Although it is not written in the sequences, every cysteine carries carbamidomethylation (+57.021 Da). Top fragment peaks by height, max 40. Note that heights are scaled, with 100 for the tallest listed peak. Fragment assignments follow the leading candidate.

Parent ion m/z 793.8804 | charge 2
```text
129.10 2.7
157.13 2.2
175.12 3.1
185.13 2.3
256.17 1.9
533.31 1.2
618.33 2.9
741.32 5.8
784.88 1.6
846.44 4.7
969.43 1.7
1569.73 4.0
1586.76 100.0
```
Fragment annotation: 175.12 -> y1 +R | 618.33 -> y5 | 846.44 -> y7 +VE | 185.13 -> b2 +AL | 256.17 -> b3 +A | 741.32 -> b8 | 969.43 -> b10 +VE | 157.13 -> a2 | 784.88 -> precursor-H2O^2 | 1586.76 -> precursor
First choice: ALAAGGYDVEKNNSR with a sodium ion in place of a proton (+21.982 Da); the site is not settled
Estimated confidence: tentative
Neutral mass: 1585.746 Da

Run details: The sample was prepared from Mus musculus. The digest was prepared with trypsin. Measurements were performed with Q Exactive HF as the instrument. The peak lists were processed by MaxQuant, which moves fragments of known charge to their 1+ m/z.